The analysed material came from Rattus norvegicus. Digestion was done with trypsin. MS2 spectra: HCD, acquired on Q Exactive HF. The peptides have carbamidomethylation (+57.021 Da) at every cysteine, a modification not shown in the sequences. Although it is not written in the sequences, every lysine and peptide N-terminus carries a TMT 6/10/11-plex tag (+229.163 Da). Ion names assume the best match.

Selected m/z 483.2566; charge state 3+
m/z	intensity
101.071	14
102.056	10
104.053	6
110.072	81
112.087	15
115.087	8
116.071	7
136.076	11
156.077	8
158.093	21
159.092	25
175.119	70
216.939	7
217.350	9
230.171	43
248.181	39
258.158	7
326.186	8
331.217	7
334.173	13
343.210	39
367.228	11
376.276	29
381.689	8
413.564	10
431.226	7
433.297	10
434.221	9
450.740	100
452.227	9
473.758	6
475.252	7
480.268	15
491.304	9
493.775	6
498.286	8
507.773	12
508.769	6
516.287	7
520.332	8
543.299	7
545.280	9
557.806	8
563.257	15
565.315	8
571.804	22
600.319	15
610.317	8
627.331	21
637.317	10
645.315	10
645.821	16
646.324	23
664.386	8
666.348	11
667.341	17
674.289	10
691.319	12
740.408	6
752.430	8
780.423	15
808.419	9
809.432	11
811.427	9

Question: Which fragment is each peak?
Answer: 175.119 -> y1; 230.171 -> cleaved tag; 571.804 -> b7^2; 627.331 -> b3-NH3; 158.093 -> y1-NH3; 563.257 -> y4; 112.087 -> imm. R-NH3; 101.071 -> imm. Q; 507.773 -> b6^2; 691.319 -> y5; 674.289 -> y5-NH3; 102.056 -> imm. E; 637.317 -> b8^2; 545.280 -> y8^2; 434.221 -> y3; 498.286 -> b2-NH3; 331.217 -> a1; 258.158 -> b2^2; 104.053 -> imm. M; 740.408 -> b4-NH3

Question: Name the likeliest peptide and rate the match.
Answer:
1. ERELQEQMR (prob. 0.99)
Looks chimeric with: HQDGLWHPAR (3+, m/z 482.59): 343.210 -> y3; 480.268 -> y4; 610.317 -> b3; 666.348 -> y5; 780.423 -> b5